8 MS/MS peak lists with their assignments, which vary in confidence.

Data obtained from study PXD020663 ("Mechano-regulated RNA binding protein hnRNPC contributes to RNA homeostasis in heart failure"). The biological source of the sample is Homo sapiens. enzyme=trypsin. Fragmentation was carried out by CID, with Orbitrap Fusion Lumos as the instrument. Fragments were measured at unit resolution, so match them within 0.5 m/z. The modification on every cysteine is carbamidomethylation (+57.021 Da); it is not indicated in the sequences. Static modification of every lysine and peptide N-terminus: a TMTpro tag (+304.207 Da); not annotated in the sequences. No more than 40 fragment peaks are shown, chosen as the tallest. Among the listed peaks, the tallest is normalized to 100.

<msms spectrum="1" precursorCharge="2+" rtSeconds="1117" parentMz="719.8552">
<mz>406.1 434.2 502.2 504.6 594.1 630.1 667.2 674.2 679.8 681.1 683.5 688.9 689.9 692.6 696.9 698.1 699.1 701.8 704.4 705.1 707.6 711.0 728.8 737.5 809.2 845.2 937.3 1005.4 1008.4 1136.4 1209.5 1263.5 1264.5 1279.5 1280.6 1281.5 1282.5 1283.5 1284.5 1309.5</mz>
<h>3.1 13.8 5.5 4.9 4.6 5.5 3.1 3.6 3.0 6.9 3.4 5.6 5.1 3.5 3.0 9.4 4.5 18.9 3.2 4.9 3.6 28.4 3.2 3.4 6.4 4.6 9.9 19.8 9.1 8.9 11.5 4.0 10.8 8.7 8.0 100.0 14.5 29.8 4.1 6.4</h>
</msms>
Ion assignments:
mz,ion
502.2,y4
630.1,y5
845.2,y7
1005.4,y8
434.2,b1
594.1,b2
681.1,b3
809.2,b4
937.3,b5
1008.4,b6
1136.4,b7
1264.5,b8
406.1,a1
711.0,prec-H2O++
Proposed peptide: ECSQQAQQR (firm)

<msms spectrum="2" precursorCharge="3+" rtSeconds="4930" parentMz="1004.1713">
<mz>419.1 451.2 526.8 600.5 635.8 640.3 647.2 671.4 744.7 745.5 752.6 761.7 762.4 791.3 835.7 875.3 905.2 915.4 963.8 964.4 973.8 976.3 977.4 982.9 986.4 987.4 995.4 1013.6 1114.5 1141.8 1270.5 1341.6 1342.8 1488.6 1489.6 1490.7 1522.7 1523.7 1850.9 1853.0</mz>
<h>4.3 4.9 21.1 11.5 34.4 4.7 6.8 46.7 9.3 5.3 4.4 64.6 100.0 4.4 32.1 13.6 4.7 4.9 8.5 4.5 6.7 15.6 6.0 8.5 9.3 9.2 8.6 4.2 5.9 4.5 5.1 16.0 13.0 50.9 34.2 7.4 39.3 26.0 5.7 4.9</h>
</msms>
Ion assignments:
mz,ion
451.2,y1
1013.6,y6
1114.5,y7
1522.7,y11
762.4,y11++
835.7,y12++
526.8,b6++
600.5,b7++
1270.5,b8
635.8,b8++
1341.6,b9
671.4,b9++
1488.6,b10
744.7,b10++
1141.8,b18++
995.4,y6-H2O
1489.6,b10 13C
1523.7,y11 13C
Proposed peptide: EEVDQM(ox)FAAFPPDVTGNLDYK (good)

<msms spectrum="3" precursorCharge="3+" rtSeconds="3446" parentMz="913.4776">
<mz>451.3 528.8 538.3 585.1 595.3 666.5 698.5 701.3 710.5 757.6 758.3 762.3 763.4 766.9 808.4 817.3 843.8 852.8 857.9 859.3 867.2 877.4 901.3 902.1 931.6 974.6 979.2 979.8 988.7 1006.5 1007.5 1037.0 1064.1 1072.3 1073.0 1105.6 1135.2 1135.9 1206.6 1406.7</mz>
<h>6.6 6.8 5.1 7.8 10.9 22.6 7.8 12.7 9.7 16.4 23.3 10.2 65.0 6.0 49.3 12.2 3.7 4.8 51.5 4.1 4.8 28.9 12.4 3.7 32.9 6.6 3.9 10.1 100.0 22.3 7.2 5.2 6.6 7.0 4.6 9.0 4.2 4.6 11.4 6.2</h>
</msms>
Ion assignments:
mz,ion
451.3,y1
538.3,y2
595.3,y3
666.5,y4
763.4,y5
877.4,y6
1006.5,y7
1105.6,y8
1206.6,y9
1406.7,y11
698.5,b4
528.8,b8++
710.5,b11++
766.9,b12++
817.3,b13++
867.2,b14++
931.6,b15++
988.7,b16++
1037.0,b17++
701.3,b11-H2O++
808.4,b13-H2O++
857.9,b14-H2O++
758.3,b12-NH3++ or b12-H2O++
979.8,b16-H2O++ or b16-NH3++
1007.5,y7 13C
Proposed peptide: NAAHEDGGIYSLTVENPAGSK (firm)

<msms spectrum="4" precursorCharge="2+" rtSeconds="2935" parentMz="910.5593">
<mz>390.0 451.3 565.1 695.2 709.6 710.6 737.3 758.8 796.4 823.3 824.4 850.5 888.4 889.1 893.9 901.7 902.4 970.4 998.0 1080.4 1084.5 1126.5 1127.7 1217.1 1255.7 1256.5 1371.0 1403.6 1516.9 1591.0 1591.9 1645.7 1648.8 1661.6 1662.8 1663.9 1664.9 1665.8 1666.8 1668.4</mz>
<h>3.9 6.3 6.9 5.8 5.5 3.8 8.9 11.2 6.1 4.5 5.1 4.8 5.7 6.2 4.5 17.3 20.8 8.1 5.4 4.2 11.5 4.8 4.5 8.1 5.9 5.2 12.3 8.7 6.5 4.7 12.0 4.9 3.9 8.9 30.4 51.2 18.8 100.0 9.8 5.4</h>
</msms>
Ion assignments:
mz,ion
451.3,y1
565.1,y2
823.3,y4
970.4,y5
737.3,b1
850.5,b2
1126.5,b4
1255.7,b5
709.6,a1
901.7,prec-H2O++
902.4,prec-NH3++
1256.5,b5 13C
Proposed peptide: KLFEENK (good)

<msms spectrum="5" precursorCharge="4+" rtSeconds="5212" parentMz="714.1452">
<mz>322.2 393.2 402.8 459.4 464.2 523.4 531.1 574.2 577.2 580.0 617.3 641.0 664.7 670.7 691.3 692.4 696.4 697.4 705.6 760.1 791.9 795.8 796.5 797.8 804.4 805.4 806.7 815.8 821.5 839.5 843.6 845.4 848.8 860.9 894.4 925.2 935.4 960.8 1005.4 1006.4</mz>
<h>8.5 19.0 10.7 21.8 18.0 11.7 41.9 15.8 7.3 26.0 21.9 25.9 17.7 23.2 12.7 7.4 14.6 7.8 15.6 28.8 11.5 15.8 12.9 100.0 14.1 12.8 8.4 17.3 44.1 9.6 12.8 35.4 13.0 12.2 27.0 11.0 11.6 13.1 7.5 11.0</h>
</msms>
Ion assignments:
mz,ion
322.2,y2
393.2,y3
464.2,y4
577.2,y5
691.3,y6
1005.4,y9
848.8,y12++
804.4,b4
860.9,b9++
925.2,b10++
692.4,y6 13C
Proposed peptide: LQEEIQLKEEAENNLAAFR (firm)

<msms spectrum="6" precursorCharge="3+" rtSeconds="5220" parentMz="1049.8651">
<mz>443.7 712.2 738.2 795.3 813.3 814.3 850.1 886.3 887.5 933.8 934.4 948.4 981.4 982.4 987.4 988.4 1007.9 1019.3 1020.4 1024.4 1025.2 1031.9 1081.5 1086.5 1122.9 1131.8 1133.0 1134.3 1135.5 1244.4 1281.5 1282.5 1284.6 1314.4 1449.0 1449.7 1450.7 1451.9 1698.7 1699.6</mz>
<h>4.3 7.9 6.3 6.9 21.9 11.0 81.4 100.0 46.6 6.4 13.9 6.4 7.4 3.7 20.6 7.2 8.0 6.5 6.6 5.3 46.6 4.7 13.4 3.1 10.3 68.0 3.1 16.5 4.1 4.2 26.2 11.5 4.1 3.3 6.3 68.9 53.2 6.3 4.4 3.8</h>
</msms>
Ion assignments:
mz,ion
886.3,y8
443.7,y8++
987.4,y9
1086.5,y10
1244.4,y12
1698.7,y16
850.1,y16++
934.4,y18++
1007.9,y19++
738.2,b4
948.4,b6
1019.3,b7
1134.3,b8
1281.5,b9
1449.7,b11
1081.5,b18++
1131.8,b19++
813.3,b13-H2O++
1122.9,b19-H2O++ or b19-NH3++
887.5,y8 13C
988.4,y9 13C
1135.5,b8 13C
1282.5,b9 13C
1450.7,b11 13C
1699.6,y16 13C
Proposed peptide: NMTSPIADFPAPPPYSAVTPPPDAFSR (good)

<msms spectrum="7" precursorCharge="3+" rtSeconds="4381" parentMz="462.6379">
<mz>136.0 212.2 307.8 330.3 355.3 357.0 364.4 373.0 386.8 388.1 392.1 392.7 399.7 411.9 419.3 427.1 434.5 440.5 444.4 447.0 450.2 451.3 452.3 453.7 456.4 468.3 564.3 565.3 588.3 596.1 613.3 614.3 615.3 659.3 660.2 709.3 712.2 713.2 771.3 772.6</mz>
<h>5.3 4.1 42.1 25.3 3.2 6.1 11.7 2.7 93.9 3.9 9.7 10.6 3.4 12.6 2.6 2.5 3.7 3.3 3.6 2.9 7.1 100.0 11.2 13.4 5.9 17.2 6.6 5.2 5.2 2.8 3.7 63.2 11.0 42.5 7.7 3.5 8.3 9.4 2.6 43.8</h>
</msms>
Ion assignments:
mz,ion
451.3,y1
614.3,y2
307.8,y2++
364.4,y3++
399.7,y4++
588.3,b3
659.3,b4
330.3,b4++
772.6,b5
386.8,b5++
468.3,b6++
136.0,imm(Y)
452.3,y1 13C
615.3,y2 13C
660.2,b4 13C
Proposed peptide: LVAALYK (tentative) or AVLALYK (speculative)

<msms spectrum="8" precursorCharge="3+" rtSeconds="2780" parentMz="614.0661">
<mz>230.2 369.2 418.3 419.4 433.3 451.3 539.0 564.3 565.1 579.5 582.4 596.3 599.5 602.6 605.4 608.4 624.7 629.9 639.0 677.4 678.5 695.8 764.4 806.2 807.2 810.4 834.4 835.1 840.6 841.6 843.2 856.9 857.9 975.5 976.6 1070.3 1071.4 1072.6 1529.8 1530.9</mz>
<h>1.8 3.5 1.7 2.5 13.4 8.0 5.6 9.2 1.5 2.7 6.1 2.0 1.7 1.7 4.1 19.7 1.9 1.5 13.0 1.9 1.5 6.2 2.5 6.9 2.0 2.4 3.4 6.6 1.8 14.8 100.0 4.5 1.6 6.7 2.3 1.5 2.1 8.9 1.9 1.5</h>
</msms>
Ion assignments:
mz,ion
451.3,y1
564.3,y2
677.4,y3
764.4,y4
975.5,y6
369.2,b1++
539.0,b4++
582.4,b5++
639.0,b6++
695.8,b7++
433.3,b2++ or y1-H2O
608.4,prec-H2O+++
565.1,y2 13C
976.6,y6 13C
Proposed peptide: KQPNSILK (firm)